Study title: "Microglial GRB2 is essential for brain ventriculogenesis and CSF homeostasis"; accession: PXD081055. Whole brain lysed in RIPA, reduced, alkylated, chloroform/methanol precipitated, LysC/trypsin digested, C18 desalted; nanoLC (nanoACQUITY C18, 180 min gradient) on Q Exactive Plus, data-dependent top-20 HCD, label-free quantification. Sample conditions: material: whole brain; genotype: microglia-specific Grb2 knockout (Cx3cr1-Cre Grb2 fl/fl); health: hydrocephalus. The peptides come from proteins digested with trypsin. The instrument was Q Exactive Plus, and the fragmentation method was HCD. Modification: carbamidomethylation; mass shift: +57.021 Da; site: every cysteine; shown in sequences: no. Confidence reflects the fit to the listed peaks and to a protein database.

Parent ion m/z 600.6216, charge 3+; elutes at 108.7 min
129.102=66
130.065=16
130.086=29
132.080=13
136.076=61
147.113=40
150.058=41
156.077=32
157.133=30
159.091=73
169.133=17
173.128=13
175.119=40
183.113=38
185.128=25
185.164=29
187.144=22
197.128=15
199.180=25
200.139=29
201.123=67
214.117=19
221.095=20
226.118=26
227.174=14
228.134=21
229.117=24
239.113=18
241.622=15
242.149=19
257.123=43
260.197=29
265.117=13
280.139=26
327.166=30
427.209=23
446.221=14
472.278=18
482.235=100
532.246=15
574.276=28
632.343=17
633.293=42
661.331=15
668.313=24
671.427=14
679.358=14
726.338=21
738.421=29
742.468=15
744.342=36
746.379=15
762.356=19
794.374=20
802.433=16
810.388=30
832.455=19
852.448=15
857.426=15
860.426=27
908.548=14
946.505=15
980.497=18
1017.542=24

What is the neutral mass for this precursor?
Result 1798.843 Da; calc: (m/z − 1.00728) × 3.

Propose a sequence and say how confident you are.
AAHFFSTLQEWPQTH
P(correct): 0.99

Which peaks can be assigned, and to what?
{"156.077": "y1", "159.091": "Imm-W", "239.113": "y2-H2O", "241.622": "y4^2", "257.123": "y2", "280.139": "b3", "327.166": "internal PQT", "427.209": "b4", "482.235": "y4", "574.276": "b5", "668.313": "y5", "744.342": "b7-H2O", "762.356": "b7", "857.426": "b8-H2O"}

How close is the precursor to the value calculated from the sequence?
Error in ppm: +0.1 (calculated m/z 600.6215).